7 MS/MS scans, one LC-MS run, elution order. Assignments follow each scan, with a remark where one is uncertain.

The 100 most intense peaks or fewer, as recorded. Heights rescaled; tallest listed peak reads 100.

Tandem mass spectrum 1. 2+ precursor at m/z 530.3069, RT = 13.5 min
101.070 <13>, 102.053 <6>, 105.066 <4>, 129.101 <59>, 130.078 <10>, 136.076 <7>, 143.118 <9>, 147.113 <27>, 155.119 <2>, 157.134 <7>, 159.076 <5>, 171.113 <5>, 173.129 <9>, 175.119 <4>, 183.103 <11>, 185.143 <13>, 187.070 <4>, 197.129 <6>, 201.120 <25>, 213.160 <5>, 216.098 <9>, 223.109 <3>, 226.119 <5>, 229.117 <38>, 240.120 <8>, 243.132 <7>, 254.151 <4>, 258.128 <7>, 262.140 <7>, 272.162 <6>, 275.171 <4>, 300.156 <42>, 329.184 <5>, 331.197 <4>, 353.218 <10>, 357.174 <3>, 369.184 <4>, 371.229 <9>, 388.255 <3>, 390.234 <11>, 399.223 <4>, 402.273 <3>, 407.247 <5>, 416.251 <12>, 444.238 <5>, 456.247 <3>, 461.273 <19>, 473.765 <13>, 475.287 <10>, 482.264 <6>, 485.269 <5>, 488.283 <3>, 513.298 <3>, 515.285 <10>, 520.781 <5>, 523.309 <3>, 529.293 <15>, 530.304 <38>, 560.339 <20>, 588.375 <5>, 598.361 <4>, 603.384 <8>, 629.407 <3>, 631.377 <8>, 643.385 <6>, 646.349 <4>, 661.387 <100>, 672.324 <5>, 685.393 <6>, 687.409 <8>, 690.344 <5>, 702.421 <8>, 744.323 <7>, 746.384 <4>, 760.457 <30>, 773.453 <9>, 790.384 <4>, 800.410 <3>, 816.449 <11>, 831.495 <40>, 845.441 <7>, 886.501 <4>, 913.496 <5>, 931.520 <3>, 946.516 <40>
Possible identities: {"LDAVTVAKDK": "99%"}
Explained intensity: 63% | Taxon: Lacticaseibacillus casei | Measured neutral mass: 1058.599 Da | Cleavage: one end was not made by the enzyme
Identified fragments: 129.101 is y1-H2O+; 143.118 is internal-AV-CO; 147.113 is y1+; 159.076 is internal-DA-CO; 171.113 is internal-AV; 187.070 is internal-DA; 201.120 is a2+; 229.117 is b2+; 262.140 is y2+; 272.162 is a3+; 300.156 is b3+; 331.197 is y6++; 371.229 is a4+; 390.234 is y3+; 399.223 is b4+; 407.247 is y8-H2O++; 416.251 is y8++; 461.273 is y4+; 473.765 is y9++; 482.264 is b5-H2O+; 530.304 is p++; 560.339 is y5+; 643.385 is y6-H2O+; 661.387 is y6+; 760.457 is y7+; 831.495 is y8+; 913.496 is b9+; 946.516 is y9+

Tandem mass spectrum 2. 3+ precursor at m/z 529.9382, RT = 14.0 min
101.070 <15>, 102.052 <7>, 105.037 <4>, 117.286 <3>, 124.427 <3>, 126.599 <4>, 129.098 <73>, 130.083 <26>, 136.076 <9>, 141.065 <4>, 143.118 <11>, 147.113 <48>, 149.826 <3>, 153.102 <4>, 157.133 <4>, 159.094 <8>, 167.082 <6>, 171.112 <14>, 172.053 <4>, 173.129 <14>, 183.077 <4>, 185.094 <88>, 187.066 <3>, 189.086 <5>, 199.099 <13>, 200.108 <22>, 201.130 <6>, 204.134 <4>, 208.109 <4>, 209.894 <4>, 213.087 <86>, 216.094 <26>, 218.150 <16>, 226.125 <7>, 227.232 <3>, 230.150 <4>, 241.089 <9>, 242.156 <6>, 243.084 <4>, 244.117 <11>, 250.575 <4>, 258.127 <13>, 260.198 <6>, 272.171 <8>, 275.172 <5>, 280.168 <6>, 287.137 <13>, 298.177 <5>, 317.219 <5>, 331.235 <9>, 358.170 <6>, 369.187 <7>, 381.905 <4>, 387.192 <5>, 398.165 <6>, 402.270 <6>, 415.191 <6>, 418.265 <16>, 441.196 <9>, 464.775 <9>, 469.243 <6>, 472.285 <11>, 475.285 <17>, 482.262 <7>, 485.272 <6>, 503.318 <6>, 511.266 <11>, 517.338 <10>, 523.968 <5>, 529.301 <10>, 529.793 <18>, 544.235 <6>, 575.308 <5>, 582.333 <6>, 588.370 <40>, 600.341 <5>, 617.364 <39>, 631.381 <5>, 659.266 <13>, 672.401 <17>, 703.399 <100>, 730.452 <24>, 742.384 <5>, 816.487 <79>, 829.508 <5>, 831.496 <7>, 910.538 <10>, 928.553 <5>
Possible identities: {"TNAQEDPTINTAALK picked at isotope +1": "99%"}
Explained intensity: 22% | Taxon: Lacticaseibacillus casei | Measured neutral mass: 1586.793 Da (M+1 peak)
Identified fragments: 101.070 is imm(Q); 147.113 is y1+; 216.094 is b2+; 260.198 is y2+; 287.137 is b3+; 331.235 is y3+; 358.170 is internal-NTAA; 398.165 is b4-NH3+; 402.270 is y4+; 415.191 is b4+; 464.775 is y9++; 503.318 is y5+; 544.235 is b5+; 600.341 is y6-NH3+; 617.364 is y6+; 659.266 is b6+; 730.452 is y7+; 831.496 is y8+; 910.538 is y9-H2O+; 928.553 is y9+

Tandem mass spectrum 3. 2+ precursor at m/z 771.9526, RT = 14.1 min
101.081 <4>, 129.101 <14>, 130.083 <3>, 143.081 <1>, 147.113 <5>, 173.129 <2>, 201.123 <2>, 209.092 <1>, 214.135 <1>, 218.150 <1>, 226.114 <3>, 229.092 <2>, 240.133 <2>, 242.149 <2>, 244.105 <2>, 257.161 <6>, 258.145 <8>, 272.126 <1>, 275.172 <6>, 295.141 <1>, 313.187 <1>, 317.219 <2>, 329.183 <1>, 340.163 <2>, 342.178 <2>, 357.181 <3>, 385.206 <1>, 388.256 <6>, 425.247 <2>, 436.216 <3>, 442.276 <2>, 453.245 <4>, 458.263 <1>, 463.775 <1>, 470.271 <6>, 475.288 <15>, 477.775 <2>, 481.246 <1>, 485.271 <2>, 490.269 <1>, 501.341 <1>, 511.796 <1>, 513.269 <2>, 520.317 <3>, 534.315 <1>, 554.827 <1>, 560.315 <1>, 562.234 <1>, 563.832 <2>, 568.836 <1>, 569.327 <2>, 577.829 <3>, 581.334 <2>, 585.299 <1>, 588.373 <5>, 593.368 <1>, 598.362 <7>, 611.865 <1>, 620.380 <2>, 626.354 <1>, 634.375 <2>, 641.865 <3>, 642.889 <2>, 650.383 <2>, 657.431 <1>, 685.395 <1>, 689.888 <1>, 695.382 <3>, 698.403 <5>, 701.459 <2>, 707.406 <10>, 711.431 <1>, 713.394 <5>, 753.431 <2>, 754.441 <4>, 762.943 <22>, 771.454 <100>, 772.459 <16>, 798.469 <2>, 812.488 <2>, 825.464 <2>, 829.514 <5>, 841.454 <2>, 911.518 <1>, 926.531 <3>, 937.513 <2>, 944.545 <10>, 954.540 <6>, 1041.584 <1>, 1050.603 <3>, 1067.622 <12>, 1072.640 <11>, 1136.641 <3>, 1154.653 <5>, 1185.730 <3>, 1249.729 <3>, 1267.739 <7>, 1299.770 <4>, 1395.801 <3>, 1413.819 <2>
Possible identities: {"KNNLKDQLISLQK picked at isotope +1": "99%"}
Explained intensity: 81% | Measured neutral mass: 1541.891 Da (M+1 peak)
Identified fragments: 129.101 is y1-H2O+; 147.113 is y1+; 173.129 is internal-IS-CO; 201.123 is internal-IS; 229.092 is internal-NN; 242.149 is internal-QL; 257.161 is y2-H2O+; 258.145 is y2-NH3+; 275.172 is y2+; 329.183 is internal-SLQ; 340.163 is b3-NH3+; 342.178 is internal-NNL; 357.181 is internal-DQL; 388.256 is y3+; 442.276 is a4+; 453.245 is b4-NH3+; 458.263 is y4-NH3+; 463.775 is y8-H2O++; 470.271 is b4+; 475.288 is y4+; 477.775 is b8++; 485.271 is internal-LKDQ; 534.315 is b9++; 577.829 is b10++; 581.334 is b5-NH3+; 588.373 is y5+; 593.368 is y10++; 598.362 is b5+; 634.375 is b11++; 641.865 is y11-NH3++; 650.383 is y11++; 689.888 is b12-NH3++; 695.382 is b6-H2O+; 698.403 is b12++; 701.459 is y6+; 707.406 is y12++; 713.394 is b6+; 762.943 is p-NH3++; 771.454 is p++; 812.488 is y7-NH3+; 829.514 is y7+; 841.454 is b7+; 926.531 is y8-H2O+; 937.513 is b8-NH3+; 944.545 is y8+; 954.540 is b8+; 1050.603 is b9-NH3+; 1067.622 is b9+; 1072.640 is y9+; 1136.641 is b10-H2O+; 1154.653 is b10+; 1185.730 is y10+; 1249.729 is b11-H2O+; 1267.739 is b11+; 1299.770 is y11+; 1395.801 is b12+; 1413.819 is y12+

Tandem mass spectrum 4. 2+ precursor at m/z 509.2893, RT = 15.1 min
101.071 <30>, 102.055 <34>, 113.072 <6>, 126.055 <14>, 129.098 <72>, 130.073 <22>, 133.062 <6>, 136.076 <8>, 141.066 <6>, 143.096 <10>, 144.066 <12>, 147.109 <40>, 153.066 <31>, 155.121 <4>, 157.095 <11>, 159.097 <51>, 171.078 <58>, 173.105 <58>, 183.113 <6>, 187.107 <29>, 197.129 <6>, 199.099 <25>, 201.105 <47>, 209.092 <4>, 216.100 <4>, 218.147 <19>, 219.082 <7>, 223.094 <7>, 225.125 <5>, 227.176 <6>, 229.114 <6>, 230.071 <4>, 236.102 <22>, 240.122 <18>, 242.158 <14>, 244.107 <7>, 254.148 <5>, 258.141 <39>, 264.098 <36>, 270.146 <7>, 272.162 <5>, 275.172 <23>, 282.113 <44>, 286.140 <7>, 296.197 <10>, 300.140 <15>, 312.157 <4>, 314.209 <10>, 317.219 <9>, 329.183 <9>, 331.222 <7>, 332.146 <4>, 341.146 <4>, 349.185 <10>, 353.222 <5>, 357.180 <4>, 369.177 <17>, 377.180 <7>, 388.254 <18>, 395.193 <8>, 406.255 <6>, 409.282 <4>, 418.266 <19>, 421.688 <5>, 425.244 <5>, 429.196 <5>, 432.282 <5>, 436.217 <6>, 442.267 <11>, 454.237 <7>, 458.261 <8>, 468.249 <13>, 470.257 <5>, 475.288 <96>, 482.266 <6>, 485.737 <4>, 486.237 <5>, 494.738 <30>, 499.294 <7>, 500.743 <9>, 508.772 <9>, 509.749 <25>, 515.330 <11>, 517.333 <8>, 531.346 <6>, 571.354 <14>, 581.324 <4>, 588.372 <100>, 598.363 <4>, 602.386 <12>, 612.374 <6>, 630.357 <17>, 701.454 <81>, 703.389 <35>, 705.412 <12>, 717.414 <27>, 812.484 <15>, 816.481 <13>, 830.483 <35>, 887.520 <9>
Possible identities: {"EALDAVTVAK picked at isotope +1": "99%"}
Explained intensity: 15% | Taxon: Lacticaseibacillus casei | Measured neutral mass: 1016.564 Da (M+1 peak)
Identified fragments: 102.055 is a1+; 218.147 is y2+; 317.219 is y3+; 418.266 is y4+; 429.196 is b4+; 517.333 is y5+; 571.354 is y6-NH3+; 588.372 is y6+; 703.389 is y7+; 816.481 is y8+; 887.520 is y9+

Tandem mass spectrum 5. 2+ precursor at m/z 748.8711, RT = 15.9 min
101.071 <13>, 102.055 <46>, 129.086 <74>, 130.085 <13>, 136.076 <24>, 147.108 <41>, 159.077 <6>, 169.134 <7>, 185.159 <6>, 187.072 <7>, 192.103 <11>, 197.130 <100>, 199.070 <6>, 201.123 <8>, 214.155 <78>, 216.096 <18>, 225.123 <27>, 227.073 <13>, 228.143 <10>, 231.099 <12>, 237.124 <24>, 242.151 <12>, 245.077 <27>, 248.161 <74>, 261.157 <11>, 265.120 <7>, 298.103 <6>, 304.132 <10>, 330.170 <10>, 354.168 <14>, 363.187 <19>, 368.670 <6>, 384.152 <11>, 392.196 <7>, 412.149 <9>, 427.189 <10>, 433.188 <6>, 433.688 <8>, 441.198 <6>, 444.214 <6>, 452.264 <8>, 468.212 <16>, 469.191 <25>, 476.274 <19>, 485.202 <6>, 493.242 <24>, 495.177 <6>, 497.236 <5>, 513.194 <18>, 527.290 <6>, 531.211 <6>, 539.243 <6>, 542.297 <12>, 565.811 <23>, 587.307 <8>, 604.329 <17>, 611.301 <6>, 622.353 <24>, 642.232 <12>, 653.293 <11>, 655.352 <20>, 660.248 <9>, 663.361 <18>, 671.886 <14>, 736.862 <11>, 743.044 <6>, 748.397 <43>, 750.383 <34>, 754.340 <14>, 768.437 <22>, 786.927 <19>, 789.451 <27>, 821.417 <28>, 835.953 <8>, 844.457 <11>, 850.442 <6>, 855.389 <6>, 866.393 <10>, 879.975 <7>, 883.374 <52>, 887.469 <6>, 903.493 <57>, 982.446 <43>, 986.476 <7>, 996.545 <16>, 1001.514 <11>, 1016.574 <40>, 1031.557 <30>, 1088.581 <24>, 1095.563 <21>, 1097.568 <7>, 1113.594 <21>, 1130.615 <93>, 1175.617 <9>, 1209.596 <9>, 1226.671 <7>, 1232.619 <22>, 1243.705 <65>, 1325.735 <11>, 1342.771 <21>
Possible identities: {"YTGSGPLASGITMNK": "90%"}
Explained intensity: 13% | Taxon: Lacticaseibacillus casei | Measured neutral mass: 1495.728 Da
Identified fragments: 130.085 is y1-NH3+; 136.076 is imm(Y); 237.124 is a2+; 261.157 is y2+; 265.120 is b2+; 304.132 is b3-H2O+; 392.196 is y3+; 493.242 is y4+; 663.361 is y6+; 821.417 is y8+; 986.476 is b11-H2O+; 1031.557 is y10+; 1088.581 is y11+; 1175.617 is y12+; 1232.619 is y13+

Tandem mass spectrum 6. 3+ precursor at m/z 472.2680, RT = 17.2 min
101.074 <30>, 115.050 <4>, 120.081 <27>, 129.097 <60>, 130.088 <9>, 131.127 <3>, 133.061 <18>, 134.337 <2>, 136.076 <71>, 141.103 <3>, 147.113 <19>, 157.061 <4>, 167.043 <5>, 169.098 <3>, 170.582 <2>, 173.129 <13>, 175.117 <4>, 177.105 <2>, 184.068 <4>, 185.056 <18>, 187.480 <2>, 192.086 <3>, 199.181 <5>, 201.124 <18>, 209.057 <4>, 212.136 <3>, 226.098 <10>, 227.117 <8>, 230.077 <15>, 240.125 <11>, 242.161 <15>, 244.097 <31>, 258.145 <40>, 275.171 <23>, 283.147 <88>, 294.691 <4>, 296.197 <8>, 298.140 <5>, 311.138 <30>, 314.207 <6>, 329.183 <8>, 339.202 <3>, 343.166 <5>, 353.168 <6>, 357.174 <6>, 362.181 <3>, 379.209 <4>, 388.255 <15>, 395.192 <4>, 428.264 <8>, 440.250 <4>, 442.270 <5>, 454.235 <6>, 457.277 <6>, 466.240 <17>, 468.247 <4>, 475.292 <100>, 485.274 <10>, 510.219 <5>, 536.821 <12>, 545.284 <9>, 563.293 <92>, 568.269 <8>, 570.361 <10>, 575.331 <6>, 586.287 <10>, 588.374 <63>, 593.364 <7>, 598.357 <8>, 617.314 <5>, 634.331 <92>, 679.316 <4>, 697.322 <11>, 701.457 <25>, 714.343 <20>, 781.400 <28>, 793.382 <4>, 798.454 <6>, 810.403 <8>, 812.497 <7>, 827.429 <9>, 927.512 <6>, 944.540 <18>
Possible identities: {"NN(deam)LKDQLISLQK": "80%", "N(deam)NLKDQLISLQK": "20%"}
Measured neutral mass: 1413.782 Da
Identified fragments for the leading candidate: 130.088 is y1-NH3+; 147.113 is y1+; 230.077 is b2+; 258.145 is y2-NH3+; 275.171 is y2+; 294.691 is y5++; 296.197 is internal-LIS-H2O; 314.207 is internal-LIS; 329.183 is internal-SLQ; 343.166 is b3+; 388.255 is y3+; 442.270 is internal-QLIS; 454.235 is b4-NH3+; 457.277 is y4-H2O+; 475.292 is y4+; 485.274 is internal-LKDQ; 536.821 is y9++; 568.269 is b5-H2O+; 570.361 is y5-H2O+; 586.287 is b5+; 588.374 is y5+; 593.364 is y10++; 697.322 is b6-NH3+; 701.457 is y6+; 714.343 is b6+; 810.403 is b7-NH3+; 812.497 is y7-NH3+; 827.429 is b7+; 927.512 is y8-NH3+; 944.540 is y8+

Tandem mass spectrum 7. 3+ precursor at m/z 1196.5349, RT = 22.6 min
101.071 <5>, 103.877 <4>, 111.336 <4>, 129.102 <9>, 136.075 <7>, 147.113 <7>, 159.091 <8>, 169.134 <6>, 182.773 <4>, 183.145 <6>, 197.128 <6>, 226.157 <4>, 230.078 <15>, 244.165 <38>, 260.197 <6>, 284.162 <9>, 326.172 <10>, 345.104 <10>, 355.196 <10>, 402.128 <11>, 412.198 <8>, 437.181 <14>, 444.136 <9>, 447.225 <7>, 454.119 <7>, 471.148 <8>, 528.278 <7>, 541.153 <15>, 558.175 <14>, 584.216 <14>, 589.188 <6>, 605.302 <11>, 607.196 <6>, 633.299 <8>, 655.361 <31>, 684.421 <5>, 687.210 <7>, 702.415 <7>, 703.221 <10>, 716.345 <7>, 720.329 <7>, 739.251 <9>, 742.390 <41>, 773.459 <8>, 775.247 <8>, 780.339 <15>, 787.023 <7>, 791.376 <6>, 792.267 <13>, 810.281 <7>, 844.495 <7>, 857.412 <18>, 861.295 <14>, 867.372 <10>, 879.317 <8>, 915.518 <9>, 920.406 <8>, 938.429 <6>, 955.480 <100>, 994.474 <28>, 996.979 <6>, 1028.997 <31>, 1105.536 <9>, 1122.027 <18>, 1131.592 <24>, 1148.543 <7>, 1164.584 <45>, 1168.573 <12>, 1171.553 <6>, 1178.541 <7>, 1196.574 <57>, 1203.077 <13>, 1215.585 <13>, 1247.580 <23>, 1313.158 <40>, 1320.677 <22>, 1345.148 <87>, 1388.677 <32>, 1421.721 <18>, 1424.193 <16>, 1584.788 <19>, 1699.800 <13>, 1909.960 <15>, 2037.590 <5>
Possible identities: {"NDDGSSYASPVSYWM(ox)PIDYTGVGLHDSPWQPK picked at isotope +2": "98%"}
Explained intensity: 65% | Measured neutral mass: 3586.583 Da (M+2 peak)
Identified fragments: 101.071 is imm(Q); 129.102 is y1-H2O+; 136.075 is imm(Y); 147.113 is y1+; 159.091 is imm(W); 169.134 is internal-PV-CO; 197.128 is internal-PV; 226.157 is y2-H2O+; 230.078 is b2+; 244.165 is y2+; 284.162 is internal-SPV; 326.172 is internal-PID; 345.104 is b3+; 355.196 is y3-NH3+; 402.128 is b4+; 412.198 is internal-PWQ; 437.181 is internal-SYW; 447.225 is internal-PVSY; 471.148 is b5-H2O+; 558.175 is b6-H2O+; 584.216 is internal-SYWM(ox); 655.361 is y5+; 739.251 is b7+; 742.390 is y6+; 780.339 is internal-PVSYWM(ox); 792.267 is b8-H2O+; 810.281 is b8+; 857.412 is y7+; 879.317 is b9-H2O+; 955.480 is y17++; 994.474 is y8+; 1028.997 is y18++; 1122.027 is y19++; 1164.584 is y10+; 1320.677 is y12+; 1345.148 is y23++; 1388.677 is y24++; 1421.721 is y13+; 1424.193 is y25++; 1584.788 is y14+; 1699.800 is y15+; 1909.960 is y17+

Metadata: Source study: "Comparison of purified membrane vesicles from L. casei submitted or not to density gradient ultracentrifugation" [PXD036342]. Species: Lacticaseibacillus casei BL23. Conditions of this sample: strain: BL23; genome: NC_010999; material: membrane vesicles from culture supernatant; medium: MRS; time: 24 h growth; extract: vesicles by ultracentrifugation only; fraction: intense gel band 1. The digestion used trypsin. The experiment used Orbitrap Exploris 480 as its mass spectrometer.